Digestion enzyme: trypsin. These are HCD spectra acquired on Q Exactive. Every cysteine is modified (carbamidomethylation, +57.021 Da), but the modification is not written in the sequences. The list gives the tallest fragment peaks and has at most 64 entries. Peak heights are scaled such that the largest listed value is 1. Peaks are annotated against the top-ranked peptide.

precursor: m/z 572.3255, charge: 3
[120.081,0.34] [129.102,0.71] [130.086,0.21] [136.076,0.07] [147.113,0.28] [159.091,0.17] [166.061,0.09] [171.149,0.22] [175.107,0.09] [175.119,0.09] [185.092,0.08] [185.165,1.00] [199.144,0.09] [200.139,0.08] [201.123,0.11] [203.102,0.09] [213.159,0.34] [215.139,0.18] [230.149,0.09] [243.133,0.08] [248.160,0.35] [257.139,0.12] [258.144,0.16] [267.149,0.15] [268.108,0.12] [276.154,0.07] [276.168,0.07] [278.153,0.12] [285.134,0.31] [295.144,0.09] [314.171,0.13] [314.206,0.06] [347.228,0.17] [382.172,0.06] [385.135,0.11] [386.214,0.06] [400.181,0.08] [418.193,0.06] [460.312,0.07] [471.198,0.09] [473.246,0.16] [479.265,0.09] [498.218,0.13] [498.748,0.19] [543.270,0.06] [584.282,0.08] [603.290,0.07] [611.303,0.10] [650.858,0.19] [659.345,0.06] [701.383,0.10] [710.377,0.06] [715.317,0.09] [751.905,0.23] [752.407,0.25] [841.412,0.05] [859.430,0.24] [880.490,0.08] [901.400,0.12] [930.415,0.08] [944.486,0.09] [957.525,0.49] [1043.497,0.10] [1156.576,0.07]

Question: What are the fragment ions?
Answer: 147.113 (y1 +K) | 248.160 (y2 +T) | 347.228 (y3 +V) | 460.312 (y4 +I) | 957.525 (y9) | 479.265 (y9 2+) | 650.858 (y13 2+) | 701.383 (y14 2+ +T) | 751.905 (y15 2+ +T) | 213.159 (b2 +LV) | 314.206 (b3 +T) | 129.102 (y1-H2O) | 130.086 (y1-NH3) | 230.149 (y2-H2O) | 185.165 (a2) | 385.135 (PGDD internal) | 498.218 (PGDDI internal) | 611.303 (PGDDII internal) | 752.407 (y15 2+ isotope)

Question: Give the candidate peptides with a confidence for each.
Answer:
1. LVTTSGAKPGDDIIVTK: 99%

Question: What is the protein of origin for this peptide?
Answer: AIR synthase related protein domain protein (Cthe_1060, A3DEB3, Acetivibrio thermocellus), residues 144 to 160.